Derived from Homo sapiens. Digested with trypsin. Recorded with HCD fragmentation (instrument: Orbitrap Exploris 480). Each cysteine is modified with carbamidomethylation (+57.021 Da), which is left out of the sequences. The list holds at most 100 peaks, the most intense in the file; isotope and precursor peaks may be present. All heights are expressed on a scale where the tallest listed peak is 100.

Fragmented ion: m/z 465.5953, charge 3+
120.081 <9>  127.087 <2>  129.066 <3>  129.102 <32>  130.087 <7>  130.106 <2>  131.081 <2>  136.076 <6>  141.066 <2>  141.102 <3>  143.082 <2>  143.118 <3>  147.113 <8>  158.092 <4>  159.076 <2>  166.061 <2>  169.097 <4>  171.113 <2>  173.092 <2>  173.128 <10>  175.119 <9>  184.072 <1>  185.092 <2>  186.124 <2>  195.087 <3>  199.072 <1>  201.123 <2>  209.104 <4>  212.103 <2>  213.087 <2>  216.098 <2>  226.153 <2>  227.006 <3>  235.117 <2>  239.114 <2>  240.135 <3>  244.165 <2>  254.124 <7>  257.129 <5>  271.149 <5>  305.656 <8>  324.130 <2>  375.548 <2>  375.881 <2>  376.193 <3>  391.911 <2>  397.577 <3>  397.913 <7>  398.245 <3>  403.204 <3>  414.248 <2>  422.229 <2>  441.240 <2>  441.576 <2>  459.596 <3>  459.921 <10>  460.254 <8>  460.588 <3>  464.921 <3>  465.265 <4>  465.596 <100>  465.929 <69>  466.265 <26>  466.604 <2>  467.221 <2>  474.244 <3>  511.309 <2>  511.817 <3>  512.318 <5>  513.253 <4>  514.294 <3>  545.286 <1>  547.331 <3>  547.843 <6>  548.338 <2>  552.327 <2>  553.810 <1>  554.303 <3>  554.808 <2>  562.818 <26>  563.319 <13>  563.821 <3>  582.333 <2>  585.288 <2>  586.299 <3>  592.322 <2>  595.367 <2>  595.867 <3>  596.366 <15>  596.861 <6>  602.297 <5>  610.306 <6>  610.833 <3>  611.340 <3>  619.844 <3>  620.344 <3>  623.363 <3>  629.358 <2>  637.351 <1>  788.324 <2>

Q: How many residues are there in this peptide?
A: Residues: 15.

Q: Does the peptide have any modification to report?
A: Yes. To report: methylation on R7.

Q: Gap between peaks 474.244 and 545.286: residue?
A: The separation is 71.042, consistent with alanine (A) at residue mass 71.037.

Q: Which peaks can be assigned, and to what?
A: 158.092 [y1-NH3]; 175.119 [y1]; 254.124 [b2-NH3]; 271.149 [b2]; 375.548 [y13(3+)]; 375.881 [y13(3+)+i]; 403.204 [y5]; 422.229 [y10(2+)]; 459.596 [prec-H2O(3+)]; 459.921 [prec-NH3(3+)]; 460.254 [prec-NH3(3+)+i]; 460.588 [prec-NH3(3+)+2i]; 465.596 [prec(3+)]; 465.929 [prec(3+)+i]; 466.265 [prec(3+)+2i]; 474.244 [y6]; 514.294 [y12(2+)]; 545.286 [y7]; 552.327 [b5]; 553.810 [b12(2+)]; 554.303 [y13-NH3(2+)]; 554.808 [y13-NH3(2+)+i]; 562.818 [y13(2+)]; 563.319 [y13(2+)+i]; 563.821 [y13(2+)+2i]; 582.333 [b13(2+)]; 595.367 [a6]; 602.297 [y8]; 610.833 [b14(2+)]; 611.340 [b14(2+)+i]; 623.363 [b6]

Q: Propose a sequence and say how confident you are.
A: NRPAIAR(+14.02)GAAGGGGR (confidence 90%)